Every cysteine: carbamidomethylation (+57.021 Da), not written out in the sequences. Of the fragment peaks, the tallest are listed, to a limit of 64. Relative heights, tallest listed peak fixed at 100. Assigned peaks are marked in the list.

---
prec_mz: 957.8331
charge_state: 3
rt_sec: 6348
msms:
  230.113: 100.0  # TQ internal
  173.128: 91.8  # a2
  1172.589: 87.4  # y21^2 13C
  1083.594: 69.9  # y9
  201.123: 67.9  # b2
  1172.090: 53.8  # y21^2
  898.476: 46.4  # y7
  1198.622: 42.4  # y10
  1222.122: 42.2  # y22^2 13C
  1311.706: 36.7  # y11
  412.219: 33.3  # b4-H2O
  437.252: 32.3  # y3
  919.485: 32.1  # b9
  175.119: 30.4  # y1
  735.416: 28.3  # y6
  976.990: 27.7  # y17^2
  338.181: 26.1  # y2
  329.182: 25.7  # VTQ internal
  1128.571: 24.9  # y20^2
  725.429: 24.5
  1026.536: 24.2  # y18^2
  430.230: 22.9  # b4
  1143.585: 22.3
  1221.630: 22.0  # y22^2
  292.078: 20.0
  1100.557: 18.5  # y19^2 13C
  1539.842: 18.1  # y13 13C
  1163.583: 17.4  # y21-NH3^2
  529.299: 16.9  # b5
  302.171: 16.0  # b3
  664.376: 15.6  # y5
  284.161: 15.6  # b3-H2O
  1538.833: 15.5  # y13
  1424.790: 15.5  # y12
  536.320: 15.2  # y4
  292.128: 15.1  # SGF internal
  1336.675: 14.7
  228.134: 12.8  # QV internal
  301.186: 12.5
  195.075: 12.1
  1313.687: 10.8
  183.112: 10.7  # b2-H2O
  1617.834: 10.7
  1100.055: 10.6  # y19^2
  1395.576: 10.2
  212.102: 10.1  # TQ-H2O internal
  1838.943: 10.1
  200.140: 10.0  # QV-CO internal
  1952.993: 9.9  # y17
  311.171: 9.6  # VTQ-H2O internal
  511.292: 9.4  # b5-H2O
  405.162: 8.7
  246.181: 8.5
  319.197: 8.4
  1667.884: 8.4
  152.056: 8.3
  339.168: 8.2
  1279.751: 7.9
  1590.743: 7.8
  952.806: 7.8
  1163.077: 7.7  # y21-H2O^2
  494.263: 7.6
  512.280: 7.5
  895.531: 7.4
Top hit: TVTQVSGFVDGNQNLLDGKYAQVVYR
Certainty: 90%
Precursor error: +7.4 ppm; Explained intensity: 84%; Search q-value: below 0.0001; Protein match: OmpA family protein (SPO3088, Q5LNW5); Location: 163-188; Residues whose order the peaks leave open: T1-V2, D10-Q13, G18-K19

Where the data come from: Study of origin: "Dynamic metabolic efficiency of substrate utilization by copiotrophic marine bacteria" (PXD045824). Organisms in this study: Alteromonas macleodii and Ruegeria pomeroyi DSS-3. Proteins were cut into peptides with trypsin. The peptides were measured on Orbitrap Fusion.